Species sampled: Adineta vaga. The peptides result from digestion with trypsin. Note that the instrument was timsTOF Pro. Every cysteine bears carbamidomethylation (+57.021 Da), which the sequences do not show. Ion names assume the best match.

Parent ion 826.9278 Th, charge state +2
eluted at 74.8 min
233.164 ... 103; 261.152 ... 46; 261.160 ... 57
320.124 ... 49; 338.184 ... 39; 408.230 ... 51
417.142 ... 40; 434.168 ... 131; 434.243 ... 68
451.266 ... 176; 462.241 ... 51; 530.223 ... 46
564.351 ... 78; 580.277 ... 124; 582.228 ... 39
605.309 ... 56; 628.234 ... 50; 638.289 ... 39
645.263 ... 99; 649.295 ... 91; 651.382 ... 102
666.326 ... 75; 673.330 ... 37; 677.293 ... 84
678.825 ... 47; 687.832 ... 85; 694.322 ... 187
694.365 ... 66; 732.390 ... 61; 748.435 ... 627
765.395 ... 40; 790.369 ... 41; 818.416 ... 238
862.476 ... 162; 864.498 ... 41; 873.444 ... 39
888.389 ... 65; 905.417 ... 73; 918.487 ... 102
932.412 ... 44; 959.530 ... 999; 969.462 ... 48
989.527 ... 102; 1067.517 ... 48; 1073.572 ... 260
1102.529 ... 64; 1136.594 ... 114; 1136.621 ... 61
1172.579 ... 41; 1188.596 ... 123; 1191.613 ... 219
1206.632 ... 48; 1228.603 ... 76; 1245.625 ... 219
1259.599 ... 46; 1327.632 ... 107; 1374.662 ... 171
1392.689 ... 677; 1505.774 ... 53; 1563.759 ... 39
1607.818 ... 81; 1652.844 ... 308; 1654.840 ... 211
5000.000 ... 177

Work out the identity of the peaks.
959.530 = y8+, 1392.689 = y12+, 748.435 = y6+, 1652.844 = precursor+, 1073.572 = y9+, 818.416 = precursor-NH3++, 1245.625 = y11+, 694.322 = b6+, 451.266 = y3+, 862.476 = y7+, 434.168 = internal-FGDN, 580.277 = b5+, 1188.596 = y10+, 233.164 = a2+, 651.382 = y5+, 677.293 = b6-NH3+, 564.351 = y4+, 1228.603 = y11-NH3+, 666.326 = a6+, 905.417 = b8+, 434.243 = y3-NH3+, 888.389 = b8-NH3+, 261.160 = b2+, 1505.774 = y13+, 408.230 = b3+, 320.124 = internal-FGD, 338.184 = y2+

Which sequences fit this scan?
FIFGDNPNPSILYR
Reliability: confident
Likely interfering peptide: MTLEGQASNIGATAFAVSNIETQK (3+, m/z 827.75): 732.390 = y6+, 918.487 = y8+, 932.412 = b9+, 989.527 = y9+, 1136.594 = y10+